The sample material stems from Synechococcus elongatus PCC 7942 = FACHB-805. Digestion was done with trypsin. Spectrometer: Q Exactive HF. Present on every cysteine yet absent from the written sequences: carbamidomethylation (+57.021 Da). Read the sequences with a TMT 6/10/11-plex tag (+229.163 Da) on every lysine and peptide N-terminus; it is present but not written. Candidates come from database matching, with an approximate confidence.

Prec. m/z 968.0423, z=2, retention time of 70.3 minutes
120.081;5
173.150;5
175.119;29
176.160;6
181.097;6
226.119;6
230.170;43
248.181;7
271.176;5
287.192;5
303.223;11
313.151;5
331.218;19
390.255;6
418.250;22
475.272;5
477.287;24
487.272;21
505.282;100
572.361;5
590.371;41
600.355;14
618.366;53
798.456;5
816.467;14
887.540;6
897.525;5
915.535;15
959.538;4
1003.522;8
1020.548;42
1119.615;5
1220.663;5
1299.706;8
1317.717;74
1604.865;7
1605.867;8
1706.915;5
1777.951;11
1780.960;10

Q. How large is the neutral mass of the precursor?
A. In daltons, 1934.070, from (m/z − 1.00728) × 2.

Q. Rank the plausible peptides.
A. TSSIPTVPGASSFSVLR [99%]

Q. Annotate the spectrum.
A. y1 +R 175.119, y10 1020.548, y11 +V 1119.615, y12 +T 1220.663, y13 +P 1317.717, y16 +SSI 1604.865, b1 +T 331.218, b2 +S 418.250, b3 +S 505.282, b4 +I 618.366, b6 +PT 816.467, b7 +V 915.535, y2-NH3 271.176, y10-NH3 1003.522, y13-H2O 1299.706, b3-H2O 487.272, b4-H2O 600.355, b6-H2O 798.456, b7-H2O 897.525, a1 303.223, a2 390.255, a3 477.287, a4 590.371, a7 887.540, internal-PGA 226.119, internal-PGAS 313.151, Imm-F 120.081, cleaved tag 230.170, y16 13C 1605.867

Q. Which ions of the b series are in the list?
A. b1, b2, b3, b4, b6 and b7.

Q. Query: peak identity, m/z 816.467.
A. Ion: b6. m/z: 816.467. Corresponds to the first 6 residues (TSSIPT), charge 1+.

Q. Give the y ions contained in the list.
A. y1, y10, y11, y12, y13 and y16.

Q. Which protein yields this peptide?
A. Uncharacterized protein (SEA0044, Q8GIS8), residues 151 to 167.